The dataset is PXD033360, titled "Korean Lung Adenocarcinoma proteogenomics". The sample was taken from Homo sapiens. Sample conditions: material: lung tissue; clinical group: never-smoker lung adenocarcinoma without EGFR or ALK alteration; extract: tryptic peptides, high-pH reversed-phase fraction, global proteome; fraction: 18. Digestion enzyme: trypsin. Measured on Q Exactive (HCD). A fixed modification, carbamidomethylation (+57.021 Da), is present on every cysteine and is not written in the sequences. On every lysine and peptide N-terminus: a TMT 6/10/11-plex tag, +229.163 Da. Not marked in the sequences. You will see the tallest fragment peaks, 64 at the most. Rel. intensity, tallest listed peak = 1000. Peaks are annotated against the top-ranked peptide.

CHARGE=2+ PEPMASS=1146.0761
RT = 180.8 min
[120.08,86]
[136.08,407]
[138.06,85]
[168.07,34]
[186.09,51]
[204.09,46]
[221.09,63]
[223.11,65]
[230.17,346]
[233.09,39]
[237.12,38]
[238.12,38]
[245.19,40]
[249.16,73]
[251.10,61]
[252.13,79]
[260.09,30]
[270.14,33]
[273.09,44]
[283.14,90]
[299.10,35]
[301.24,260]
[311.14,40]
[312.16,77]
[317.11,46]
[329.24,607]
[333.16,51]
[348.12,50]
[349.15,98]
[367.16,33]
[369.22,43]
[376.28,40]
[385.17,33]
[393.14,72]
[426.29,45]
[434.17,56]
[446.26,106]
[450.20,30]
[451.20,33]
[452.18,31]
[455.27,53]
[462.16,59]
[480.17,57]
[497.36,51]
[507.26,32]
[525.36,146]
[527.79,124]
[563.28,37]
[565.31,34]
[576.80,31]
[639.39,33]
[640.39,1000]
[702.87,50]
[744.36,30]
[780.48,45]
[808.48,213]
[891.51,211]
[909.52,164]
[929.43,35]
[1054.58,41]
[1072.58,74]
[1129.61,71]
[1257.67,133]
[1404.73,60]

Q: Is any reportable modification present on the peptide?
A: Negative.

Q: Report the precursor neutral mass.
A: 2290.138 Da; that is (m/z − 1.00728) times 2.

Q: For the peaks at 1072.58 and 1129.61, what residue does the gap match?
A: The peaks are 57.03 apart, matching glycine (G) with residue mass 57.02.

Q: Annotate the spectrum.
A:
245.19	y(2)
329.24	b(1)
426.29	b(2)
525.36	b(3)
640.39	b(4)
808.48	b(6)
909.52	b(7)
1072.58	b(8)
1129.61	b(9)
1257.67	b(10)
1404.73	b(11)
891.51	b(7)-H2O
1054.58	b(8)-H2O
301.24	a(1)
497.36	a(3)
780.48	a(6)
186.09	internal GQ
221.09	internal YG
223.11	internal SY-CO
233.09	internal SY-H2O
251.10	internal SY
252.13	internal PAT-H2O
260.09	internal GDS
270.14	internal PAT
283.14	internal FY-CO
311.14	internal FY
312.16	internal PVD
317.11	internal GGDS
333.16	internal GQF
349.15	internal YGQ
385.17	internal DPAT
393.14	internal YGGD
450.20	internal TYGQ
120.08	imm(F)
136.08	imm(Y)
230.17	whole tag

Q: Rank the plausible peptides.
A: VPVDPATYGQFYGGDSYII
P(correct): 99%

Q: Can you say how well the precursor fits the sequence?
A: Theoretical m/z 1146.0753; mass error +0.7 ppm.

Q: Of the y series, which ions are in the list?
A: y2.

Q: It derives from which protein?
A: Gelsolin (GSN, P06396), residues 458 to 476 (shared; other genes: 1).